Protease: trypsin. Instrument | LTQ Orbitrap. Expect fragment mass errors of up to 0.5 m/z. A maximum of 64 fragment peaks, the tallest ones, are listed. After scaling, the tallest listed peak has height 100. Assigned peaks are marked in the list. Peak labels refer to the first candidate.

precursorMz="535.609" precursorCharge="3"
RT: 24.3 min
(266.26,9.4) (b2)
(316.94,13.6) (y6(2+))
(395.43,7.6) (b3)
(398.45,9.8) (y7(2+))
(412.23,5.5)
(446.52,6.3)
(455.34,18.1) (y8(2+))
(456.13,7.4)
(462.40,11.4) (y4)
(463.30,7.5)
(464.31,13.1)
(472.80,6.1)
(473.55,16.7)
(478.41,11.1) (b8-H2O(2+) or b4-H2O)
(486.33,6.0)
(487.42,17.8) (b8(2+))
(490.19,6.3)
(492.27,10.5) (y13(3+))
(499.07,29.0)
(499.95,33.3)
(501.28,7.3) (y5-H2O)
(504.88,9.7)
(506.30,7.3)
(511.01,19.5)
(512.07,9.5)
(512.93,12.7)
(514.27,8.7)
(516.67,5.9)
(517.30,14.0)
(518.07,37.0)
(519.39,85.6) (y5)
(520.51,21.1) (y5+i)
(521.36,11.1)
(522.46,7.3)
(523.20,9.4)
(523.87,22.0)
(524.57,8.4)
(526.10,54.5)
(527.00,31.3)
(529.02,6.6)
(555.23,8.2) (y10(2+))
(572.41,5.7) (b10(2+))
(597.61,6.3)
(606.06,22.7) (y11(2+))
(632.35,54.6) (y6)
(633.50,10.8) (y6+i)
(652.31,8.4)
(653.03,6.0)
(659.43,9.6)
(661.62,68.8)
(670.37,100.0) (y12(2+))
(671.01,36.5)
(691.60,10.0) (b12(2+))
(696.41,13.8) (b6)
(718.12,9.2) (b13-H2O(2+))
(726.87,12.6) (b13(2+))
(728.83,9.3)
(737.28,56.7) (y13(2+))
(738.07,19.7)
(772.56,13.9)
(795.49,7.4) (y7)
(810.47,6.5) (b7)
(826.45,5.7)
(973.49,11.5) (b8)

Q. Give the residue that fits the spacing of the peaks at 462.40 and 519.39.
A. Delta = 56.99; match: glycine (G) (residue mass 57.02).

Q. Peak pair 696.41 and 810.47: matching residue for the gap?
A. Gap 114.06: asparagine (N), residue mass 114.04.

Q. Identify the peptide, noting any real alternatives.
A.
1. MK[Label:13C(6)]ETAENYLGHTAK[Label:13C(6)] 99%

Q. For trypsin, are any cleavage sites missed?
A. None present.

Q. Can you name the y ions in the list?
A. y4, y5, y6, y7, y8, y10, y11, y12 and y13.